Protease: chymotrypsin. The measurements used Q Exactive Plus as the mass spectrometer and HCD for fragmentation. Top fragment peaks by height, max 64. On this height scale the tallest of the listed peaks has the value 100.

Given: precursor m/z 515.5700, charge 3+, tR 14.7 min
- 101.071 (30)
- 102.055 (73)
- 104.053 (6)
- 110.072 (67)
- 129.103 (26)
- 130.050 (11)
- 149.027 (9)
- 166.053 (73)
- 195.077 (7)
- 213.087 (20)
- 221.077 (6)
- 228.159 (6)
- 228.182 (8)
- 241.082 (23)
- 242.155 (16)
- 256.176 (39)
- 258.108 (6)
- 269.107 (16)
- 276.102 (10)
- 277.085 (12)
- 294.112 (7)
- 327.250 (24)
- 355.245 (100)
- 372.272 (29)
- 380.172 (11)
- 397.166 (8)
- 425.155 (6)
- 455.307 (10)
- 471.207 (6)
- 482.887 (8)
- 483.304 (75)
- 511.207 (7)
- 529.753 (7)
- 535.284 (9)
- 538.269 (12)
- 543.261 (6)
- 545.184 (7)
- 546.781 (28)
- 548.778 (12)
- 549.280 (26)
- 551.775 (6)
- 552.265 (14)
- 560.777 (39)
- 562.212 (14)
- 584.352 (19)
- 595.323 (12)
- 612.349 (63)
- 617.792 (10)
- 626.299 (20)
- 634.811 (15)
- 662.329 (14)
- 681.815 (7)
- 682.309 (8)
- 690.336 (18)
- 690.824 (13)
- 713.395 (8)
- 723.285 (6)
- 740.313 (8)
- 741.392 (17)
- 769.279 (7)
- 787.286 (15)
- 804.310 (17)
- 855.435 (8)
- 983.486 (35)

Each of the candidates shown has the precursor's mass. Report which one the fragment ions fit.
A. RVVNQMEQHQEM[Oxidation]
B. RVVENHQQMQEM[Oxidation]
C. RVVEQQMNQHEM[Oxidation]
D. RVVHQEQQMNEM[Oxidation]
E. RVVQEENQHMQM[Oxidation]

E: RVVQEENQHMQM[Oxidation].

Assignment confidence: 0.99
Matched peaks: {"355.245": "b3", "483.304": "b4", "102.055": "Imm-E", "166.053": "y1", "110.072": "Imm-H", "612.349": "b5", "560.777": "b9++", "256.176": "b2", "983.486": "b8", "101.071": "Imm-Q", "327.250": "a3", "626.299": "b10++", "584.352": "a5", "690.336": "b11++", "804.310": "y6", "741.392": "b6", "242.155": "b4++", "269.107": "internal HM", "787.286": "y6-NH3", "552.265": "b9-NH3++", "562.212": "y4", "277.085": "y2-NH3", "595.323": "b5-NH3", "276.102": "y2-H2O", "455.307": "a4", "617.792": "b10-NH3++", "855.435": "b7", "228.182": "a2", "740.313": "y6-CH4SO", "713.395": "a6", "397.166": "internal QHM", "681.815": "b11-NH3++", "294.112": "y2", "545.184": "y4-NH3", "511.207": "internal NQHM", "425.155": "y3", "551.775": "b9-H2O++", "104.053": "Imm-M", "258.108": "internal QE"}